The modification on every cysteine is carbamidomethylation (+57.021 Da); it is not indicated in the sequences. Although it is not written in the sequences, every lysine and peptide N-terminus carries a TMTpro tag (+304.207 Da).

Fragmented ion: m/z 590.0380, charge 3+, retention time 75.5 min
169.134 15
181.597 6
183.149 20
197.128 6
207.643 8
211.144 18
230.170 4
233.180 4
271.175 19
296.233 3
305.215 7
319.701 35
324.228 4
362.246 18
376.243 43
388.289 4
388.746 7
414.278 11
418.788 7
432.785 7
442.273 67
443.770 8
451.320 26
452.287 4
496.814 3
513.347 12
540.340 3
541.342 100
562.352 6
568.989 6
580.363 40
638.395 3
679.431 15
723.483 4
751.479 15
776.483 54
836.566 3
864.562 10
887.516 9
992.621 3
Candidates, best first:
1. HVPLIQPVEK, probability 0.99
PTMs: only the fixed ones; Chemical formula: C70[13C]14H140N16[15N]4O20; Error: +1.0 ppm; Cleavages seen: 9 of 9; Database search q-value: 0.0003; Precursor neutral mass: 1767.092 Da; Order taken from the database: none
Peak identities: y1 451.320; y2 580.363; y3 679.431; y4 776.483; y4++ 388.746; b1 442.273; b2 541.342; b2++ 271.175; b3 638.395; b3++ 319.701; b4 751.479; b4++ 376.243; b5 864.562; b5++ 432.785; b6 992.621; b6++ 496.814; y2-H2O 562.352; y5-NH3 887.516; y5-H2O++ 443.770; a1 414.278; a2 513.347; a4 723.483; a5 836.566; internal-VP-CO 169.134; internal-PL-CO 183.149; internal-VP 197.128; internal-PL 211.144; internal-PLI 324.228; internal-PLIQ 452.287; tag ion 305.215

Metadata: Sample organism: Mus musculus. Digestion enzyme: trypsin. Recorded with HCD fragmentation (instrument: Orbitrap Eclipse).